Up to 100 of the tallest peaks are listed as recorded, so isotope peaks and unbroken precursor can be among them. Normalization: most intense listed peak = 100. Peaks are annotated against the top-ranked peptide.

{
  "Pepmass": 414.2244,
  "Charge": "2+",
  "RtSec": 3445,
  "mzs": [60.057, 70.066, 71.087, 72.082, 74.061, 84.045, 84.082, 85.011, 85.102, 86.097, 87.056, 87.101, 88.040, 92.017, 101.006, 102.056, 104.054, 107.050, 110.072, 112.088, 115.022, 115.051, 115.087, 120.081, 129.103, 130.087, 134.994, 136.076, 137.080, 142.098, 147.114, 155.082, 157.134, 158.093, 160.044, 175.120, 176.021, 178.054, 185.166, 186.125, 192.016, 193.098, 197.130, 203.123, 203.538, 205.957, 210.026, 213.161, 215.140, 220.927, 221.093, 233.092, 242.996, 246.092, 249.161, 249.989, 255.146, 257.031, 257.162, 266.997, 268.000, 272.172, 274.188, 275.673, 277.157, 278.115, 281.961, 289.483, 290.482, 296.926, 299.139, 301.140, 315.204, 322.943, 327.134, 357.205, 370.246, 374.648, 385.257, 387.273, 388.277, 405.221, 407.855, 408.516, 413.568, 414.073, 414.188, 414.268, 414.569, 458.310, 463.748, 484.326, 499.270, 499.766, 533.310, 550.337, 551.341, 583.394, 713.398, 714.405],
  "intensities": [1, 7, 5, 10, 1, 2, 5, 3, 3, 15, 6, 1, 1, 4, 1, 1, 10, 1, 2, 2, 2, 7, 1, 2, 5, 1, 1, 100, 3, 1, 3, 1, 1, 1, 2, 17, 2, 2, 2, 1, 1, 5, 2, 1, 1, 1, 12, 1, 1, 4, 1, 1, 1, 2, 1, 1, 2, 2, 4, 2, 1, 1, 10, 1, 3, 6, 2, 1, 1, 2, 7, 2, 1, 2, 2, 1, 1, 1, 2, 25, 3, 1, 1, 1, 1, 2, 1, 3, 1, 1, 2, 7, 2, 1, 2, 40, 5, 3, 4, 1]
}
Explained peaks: y1 +R = 175.120, y2 +V = 274.188, y3 +L = 387.273, y4 +Y = 550.337, y4 2+ = 275.673, y5 +Y = 713.398, y5 2+ = 357.205, b2 +GG = 115.051, b3 +Y = 278.115, y1-NH3 = 158.093, y2-NH3 = 257.162, y3-NH3 = 370.246, y4-NH3 = 533.310, a2 = 87.056, prec-H2O 2+ = 405.221, internal-LV-CO = 185.166, internal-GY-CO = 193.098, internal-LV = 213.161, internal-GY = 221.093, internal-YL-CO = 249.161, internal-YL = 277.157, internal-YY-CO = 299.139, internal-YY = 327.134, immonium V = 72.082, immonium L/I = 86.097, immonium R-NH3 = 112.088, immonium Y = 136.076, immonium L/I 13C = 87.101, immonium Y 13C = 137.080, y3 13C = 388.277, y4 13C = 551.341, y5 13C = 714.405
Candidate: GGYYLVR, almost certain, 99%
Mods: none; Calculated monoisotopic mass: 826.4337 Da; Mass error: +0.6 ppm; Intensity explained: 66%; Bond coverage: 5 of 6; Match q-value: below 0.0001; Observed mass: 826.434 Da; Order not shown by the fragments: none

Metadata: The proteins were cleaved with trypsin. Instrument = Q Exactive.